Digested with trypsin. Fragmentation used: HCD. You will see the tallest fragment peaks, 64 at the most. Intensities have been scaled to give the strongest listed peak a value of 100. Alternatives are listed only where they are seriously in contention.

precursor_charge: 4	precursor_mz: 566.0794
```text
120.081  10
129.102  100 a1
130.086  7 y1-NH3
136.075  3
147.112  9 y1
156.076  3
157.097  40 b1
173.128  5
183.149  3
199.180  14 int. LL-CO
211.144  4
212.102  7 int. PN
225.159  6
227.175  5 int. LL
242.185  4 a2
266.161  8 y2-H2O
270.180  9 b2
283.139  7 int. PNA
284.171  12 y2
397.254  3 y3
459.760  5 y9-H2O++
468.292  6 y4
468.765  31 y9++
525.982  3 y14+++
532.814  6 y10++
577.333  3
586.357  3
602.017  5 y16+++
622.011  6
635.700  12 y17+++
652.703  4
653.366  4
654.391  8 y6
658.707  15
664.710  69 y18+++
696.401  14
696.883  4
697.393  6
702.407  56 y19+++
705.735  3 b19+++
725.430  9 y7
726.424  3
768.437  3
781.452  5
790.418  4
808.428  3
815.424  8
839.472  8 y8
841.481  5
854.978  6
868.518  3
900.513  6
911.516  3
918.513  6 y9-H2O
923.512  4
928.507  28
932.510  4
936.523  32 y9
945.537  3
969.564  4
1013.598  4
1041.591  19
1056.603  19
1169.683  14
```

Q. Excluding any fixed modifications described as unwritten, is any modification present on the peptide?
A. Yes; carbamylation on the N-terminus.

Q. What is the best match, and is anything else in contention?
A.
* [Carbamyl]-ILSTIDRELLKPNASVALHK, confident

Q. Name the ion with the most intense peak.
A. The signal at m/z 129.102 corresponds to a1, namely the first residue (I), charge 1+, minus CO.

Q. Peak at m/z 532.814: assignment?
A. The ion observed at m/z 532.814 is y10++. It represents the last 10 residues (KPNASVALHK), charge 2+.

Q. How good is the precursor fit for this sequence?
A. The m/z calculates to 566.0799, so the error is -0.8 ppm.

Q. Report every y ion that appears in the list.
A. y1, y2, y3, y4, y6, y7, y8, y9, y10, y14, y16, y17, y18 and y19.